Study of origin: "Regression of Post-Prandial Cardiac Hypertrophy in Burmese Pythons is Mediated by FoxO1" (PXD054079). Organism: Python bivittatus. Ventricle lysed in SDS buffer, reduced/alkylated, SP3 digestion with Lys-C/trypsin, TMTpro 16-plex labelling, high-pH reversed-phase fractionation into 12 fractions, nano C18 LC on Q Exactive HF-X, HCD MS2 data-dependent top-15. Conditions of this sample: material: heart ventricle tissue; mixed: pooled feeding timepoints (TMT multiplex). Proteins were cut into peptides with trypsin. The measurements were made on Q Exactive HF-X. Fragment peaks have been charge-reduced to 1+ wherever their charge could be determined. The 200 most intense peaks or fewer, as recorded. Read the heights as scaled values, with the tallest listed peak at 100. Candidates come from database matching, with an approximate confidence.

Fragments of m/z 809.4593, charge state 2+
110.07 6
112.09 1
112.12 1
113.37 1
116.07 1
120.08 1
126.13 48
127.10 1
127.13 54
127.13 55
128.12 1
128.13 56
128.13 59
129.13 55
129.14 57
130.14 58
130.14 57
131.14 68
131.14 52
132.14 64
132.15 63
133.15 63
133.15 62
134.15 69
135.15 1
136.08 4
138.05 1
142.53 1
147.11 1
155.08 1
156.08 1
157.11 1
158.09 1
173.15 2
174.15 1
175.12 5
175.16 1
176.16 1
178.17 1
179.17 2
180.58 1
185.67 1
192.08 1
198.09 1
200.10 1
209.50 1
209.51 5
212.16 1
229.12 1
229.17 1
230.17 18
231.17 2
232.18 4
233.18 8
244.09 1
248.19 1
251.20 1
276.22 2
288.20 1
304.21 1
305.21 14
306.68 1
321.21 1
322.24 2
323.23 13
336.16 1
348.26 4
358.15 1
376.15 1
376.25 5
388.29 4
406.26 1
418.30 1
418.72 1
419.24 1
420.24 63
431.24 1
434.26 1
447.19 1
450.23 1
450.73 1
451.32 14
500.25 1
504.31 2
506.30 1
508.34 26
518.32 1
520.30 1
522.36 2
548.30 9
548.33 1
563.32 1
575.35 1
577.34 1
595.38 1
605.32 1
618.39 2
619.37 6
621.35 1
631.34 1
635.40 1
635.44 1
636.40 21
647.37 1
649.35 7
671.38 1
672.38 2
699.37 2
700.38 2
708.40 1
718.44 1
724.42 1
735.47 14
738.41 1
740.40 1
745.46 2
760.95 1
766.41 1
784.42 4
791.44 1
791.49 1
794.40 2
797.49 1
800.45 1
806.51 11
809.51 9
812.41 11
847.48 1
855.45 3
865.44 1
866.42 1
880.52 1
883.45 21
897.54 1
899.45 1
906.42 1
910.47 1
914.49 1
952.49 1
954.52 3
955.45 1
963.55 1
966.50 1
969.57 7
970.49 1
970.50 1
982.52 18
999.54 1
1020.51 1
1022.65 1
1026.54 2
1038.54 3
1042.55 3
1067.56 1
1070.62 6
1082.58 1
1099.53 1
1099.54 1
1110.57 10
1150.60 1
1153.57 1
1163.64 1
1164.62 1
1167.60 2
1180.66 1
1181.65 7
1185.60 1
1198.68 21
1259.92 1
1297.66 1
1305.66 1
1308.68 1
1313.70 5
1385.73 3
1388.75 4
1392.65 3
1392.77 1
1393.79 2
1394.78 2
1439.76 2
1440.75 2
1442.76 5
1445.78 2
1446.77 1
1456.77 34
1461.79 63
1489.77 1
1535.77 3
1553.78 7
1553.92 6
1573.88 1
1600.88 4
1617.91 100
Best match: (tmtpro)-DQTYAVQGK(tmtpro) (firm)
Modified residues: a TMTpro tag on the N-terminus and a TMTpro tag on K9
Explained intensity: 80%
Bond coverage: 8 of 8
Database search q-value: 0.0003
Protein match: Popeye domain-containing protein 2 isoform X1 (POPDC2, A0A9F2R424)
Protein positions: 143-151
Peak identities: reporter (126.13); reporter (127.13); reporter (127.13); reporter (128.12); reporter (128.13); reporter (128.13); reporter (129.13); reporter (129.14); reporter (130.14); reporter (130.14); reporter (131.14); reporter (131.14); reporter (132.14); reporter (132.15); reporter (133.15); reporter (133.15); reporter (134.15); reporter (135.15); imm. Y (136.08); tag ion (305.21); int(TYA) (336.16); b1 (420.24); y1 (451.32); y2 (508.34); a2 (520.30); b2 (548.30); y3-H2O (618.39); y3-NH3 (619.37); a3 (621.35); b3-H2O (631.34); y3 (636.40); b3 (649.35); y4-NH3 (718.44); y4 (735.47); a4 (784.42); b4-H2O (794.40); prec-H2O 2+ (800.45); y5 (806.51); b4 (812.41); a5 (855.45); b5-H2O (865.44); b5-NH3 (866.42); b5 (883.45); a6 (954.52); y6 (969.57); b6 (982.52); y7 (1070.62); a7 (1082.58); b7 (1110.57); b8 (1167.60); y8-H2O (1180.66); y8-NH3 (1181.65); y8 (1198.68); prec (1617.91)